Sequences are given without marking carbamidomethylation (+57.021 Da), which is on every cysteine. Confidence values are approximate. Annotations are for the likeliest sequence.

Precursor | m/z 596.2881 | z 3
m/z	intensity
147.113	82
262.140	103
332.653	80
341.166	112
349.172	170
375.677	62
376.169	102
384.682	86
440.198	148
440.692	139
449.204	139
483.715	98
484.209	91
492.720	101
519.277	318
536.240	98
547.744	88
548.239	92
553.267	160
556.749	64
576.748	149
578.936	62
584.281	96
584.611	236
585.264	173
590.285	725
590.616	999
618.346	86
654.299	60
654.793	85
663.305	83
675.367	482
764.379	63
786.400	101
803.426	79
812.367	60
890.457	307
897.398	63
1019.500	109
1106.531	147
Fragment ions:
147.113  y(1) +K
262.140  y(2) +D
349.172  y(3) +S
519.277  y(5) +GL
618.346  y(6) +V
675.367  y(7) +G
803.426  y(8) +Q
890.457  y(9) +S
1019.500  y(10) +E
1106.531  y(11) +S
764.379  y(14)++ +RHQ
553.267  b(4)
341.166  b(5)++ +Q
384.682  b(6)++ +S
897.398  b(7) +E
449.204  b(7)++
492.720  b(8)++ +S
556.749  b(9)++ +Q
585.264  b(10)++ +G
663.305  b(12)++ +VG
786.400  y(8)-NH3
536.240  b(4)-NH3
332.653  b(5)-NH3++
375.677  b(6)-H2O++
376.169  b(6)-NH3++
440.198  b(7)-H2O++
440.692  b(7)-NH3++
483.715  b(8)-H2O++
484.209  b(8)-NH3++
547.744  b(9)-H2O++
548.239  b(9)-NH3++
576.748  b(10)-NH3++
654.299  b(12)-H2O++
654.793  b(12)-NH3++
812.367  b(15)-NH3++
590.285  precursor-H2O+++
590.616  precursor-NH3+++
Rank 1: QMRHQSESQGVGLSDK [confident]
Formula: C71H119N25O27S; Bond coverage: 13 of 15; Protein match: Breast cancer type 1 susceptibility protein (BRCA1, P38398); Residues: 1323-1338; Measured neutral mass: 1785.842 Da

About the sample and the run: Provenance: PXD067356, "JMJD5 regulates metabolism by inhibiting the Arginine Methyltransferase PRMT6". Species listed for the study: Homo sapiens and Mus musculus. The sample: genotype: JMJD5 catalytically dead mutant. Proteins were cut into peptides with trypsin. Precursors were fragmented using HCD; instrument: Orbitrap Fusion Lumos.